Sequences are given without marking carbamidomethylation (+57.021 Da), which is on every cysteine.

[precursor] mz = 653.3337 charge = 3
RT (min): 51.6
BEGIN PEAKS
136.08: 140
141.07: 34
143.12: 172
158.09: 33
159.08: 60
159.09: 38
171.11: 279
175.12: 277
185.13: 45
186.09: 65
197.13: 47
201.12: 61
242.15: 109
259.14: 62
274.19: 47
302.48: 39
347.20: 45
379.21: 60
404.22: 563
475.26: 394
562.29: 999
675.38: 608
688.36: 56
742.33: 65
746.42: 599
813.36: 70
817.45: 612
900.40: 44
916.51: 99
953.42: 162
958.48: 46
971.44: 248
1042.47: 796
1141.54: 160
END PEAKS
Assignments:
| m/z | ion |
|---|---|
| 562.29 | y6 |
| 1042.47 | b12 |
| 817.45 | y9 |
| 675.38 | y7 |
| 746.42 | y8 |
| 404.22 | y4 |
| 475.26 | y5 |
| 171.11 | internal AV |
| 175.12 | y1 |
| 971.44 | b11 |
| 143.12 | internal AV-CO |
| 953.42 | b11-H2O |
| 1141.54 | b13 |
| 136.08 | immonium Y |
| 242.15 | internal AAV |
| 813.36 | b9 |
| 742.33 | b8 |
| 186.09 | b2 |
| 259.14 | y2-NH3 |
| 201.12 | internal LS |
| 159.08 | internal AS |
| 347.20 | y3 |
| 185.13 | internal AL |
| 900.40 | b10 |
| 141.07 | internal AS-H2O |
| 158.09 | a2 |
Interpretation: ANAYGHGAASAAVAALSAGATR
Reliability: 99%
PTMs: none
Molecular formula: C82H132N28O28
Calculated monoisotopic mass: 1956.9766 Da
Explained intensity: 94%
Bond coverage: 14 of 21
Observed mass: 1956.979 Da

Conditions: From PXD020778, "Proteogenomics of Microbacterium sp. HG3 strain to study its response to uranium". This sample is of Microbacterium sp. origin. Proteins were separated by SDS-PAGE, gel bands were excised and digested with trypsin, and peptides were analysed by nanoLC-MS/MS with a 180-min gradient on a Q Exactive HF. The sample: strain: HG3. Digestion protease: trypsin. The measurements were made on Q Exactive HF.